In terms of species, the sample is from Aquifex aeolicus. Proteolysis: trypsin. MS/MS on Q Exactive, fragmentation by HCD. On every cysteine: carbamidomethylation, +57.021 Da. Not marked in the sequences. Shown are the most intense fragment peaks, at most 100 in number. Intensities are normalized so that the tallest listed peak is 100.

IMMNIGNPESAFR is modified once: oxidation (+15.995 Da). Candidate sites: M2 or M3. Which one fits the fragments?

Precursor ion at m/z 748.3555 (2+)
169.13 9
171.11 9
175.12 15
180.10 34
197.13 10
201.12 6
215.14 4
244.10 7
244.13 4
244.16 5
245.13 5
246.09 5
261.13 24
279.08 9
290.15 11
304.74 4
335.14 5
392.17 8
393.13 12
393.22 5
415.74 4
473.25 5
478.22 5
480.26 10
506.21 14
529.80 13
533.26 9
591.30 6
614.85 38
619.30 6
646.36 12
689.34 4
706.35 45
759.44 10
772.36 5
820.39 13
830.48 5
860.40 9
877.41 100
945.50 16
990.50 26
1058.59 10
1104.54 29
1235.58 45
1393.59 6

The modification is on M2: IM(+15.99)MNIGNPESAFR. The fragment evidence, b_2 at 261.13 and y_11 at 1235.58, agrees with M2 but not with M3.

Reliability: secure, 99%
Peak annotations: 171.11 [IG internal], 175.12 [y_1], 197.13 [b_2-CH4SO], 246.09 [MN internal], 261.13 [b_2], 279.08 [M(+15.99)M internal], 392.17 [b_3], 393.13 [M(+15.99)MN internal], 393.22 [y_3], 478.22 [a_4], 480.26 [y_4], 506.21 [b_4], 706.35 [y_6], 820.39 [y_7], 877.41 [y_8], 990.50 [y_9], 1104.54 [y_10], 1235.58 [y_11]